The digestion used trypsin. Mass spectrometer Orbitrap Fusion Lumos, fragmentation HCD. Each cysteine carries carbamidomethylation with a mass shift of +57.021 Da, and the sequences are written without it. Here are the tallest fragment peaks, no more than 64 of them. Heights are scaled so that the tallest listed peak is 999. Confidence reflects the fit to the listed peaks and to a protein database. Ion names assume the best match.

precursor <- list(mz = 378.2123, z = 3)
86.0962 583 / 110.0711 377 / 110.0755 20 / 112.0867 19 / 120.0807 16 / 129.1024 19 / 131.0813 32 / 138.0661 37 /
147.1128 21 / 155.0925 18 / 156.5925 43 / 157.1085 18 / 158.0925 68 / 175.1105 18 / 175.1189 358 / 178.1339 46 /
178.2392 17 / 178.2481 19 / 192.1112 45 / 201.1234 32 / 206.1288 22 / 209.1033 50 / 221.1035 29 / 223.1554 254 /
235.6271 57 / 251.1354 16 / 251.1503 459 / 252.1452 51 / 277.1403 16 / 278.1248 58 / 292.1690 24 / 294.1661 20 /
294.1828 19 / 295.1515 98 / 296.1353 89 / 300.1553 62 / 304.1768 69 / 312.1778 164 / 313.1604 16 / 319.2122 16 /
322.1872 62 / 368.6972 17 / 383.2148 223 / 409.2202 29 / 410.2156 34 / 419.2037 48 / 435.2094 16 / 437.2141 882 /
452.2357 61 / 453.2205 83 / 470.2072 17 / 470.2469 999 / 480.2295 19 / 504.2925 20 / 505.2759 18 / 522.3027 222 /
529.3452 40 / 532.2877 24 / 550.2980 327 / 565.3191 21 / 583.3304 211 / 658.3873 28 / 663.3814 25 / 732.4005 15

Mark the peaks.
175.12	y1 +R
312.18	y2 +H
156.59	y2++
383.21	y3 +A
192.11	y3++
470.25	y4 +S
235.63	y4++
583.33	y5 +L
292.17	y5++
251.15	b2 +HL
322.19	b3 +A
437.21	b4 +D
550.30	b5 +I
663.38	b6 +L
157.11	y1-H2O
158.09	y1-NH3
294.17	y2-H2O
295.15	y2-NH3
452.24	y4-H2O
453.22	y4-NH3
565.32	y5-H2O
304.18	b3-H2O
419.20	b4-H2O
532.29	b5-H2O
732.40	b7-H2O
223.16	a2
409.22	a4
522.30	a5
201.12	internal LS
209.10	internal AH
278.12	internal SAH-H2O
296.14	internal SAH
300.16	internal LAD
86.10	imm(L/I)
110.07	imm(H)
112.09	imm(R-NH3)

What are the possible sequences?
HLADILSAHR
Chance of being right: 99%

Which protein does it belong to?
2-C-methyl-D-erythritol 4-phosphate cytidylyltransferase (CUC04_05380, A0A2G9IGG7), residues 170 to 179; it is shared, with other genes numbering 7.

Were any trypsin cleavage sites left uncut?
Zero missed sites.